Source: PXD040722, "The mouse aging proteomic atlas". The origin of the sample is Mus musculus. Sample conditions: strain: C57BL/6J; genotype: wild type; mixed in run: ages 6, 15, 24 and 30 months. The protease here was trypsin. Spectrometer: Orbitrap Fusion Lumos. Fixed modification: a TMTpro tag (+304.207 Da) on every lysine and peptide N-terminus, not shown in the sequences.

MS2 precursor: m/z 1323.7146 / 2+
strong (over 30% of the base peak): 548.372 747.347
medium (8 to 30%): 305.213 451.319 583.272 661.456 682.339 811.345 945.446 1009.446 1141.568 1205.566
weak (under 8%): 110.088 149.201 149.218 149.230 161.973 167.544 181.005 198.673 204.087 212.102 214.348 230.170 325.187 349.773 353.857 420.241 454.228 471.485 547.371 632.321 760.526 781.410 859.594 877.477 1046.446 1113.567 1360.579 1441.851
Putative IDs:
* DM[+15.9949]EDPTPVPNIEEVVLPK | 0.99
Theoretical neutral mass: 2645.4119 Da | Cleavages seen: 9 of 17 | Protein match: SWI/SNF complex subunit SMARCC1 (Smarcc1, P97496) | Measured neutral mass: 2645.415 Da
Interpreted peaks: 212.10 -> internal PN; 305.21 -> whole tag; 325.19 -> internal PNI; 420.24 -> b_1; 451.32 -> y_1; 454.23 -> internal PNIE; 548.37 -> y_2; 583.27 -> internal PNIEE; 632.32 -> b_3-CH4SO; 661.46 -> y_3; 682.34 -> internal PNIEEV; 747.35 -> b_4-CH4SO; 760.53 -> y_4; 811.35 -> b_4; 859.59 -> y_5; 945.45 -> b_6-CH4SO; 1009.45 -> b_6; 1141.57 -> b_8-CH4SO; 1205.57 -> b_8; 1441.85 -> y_10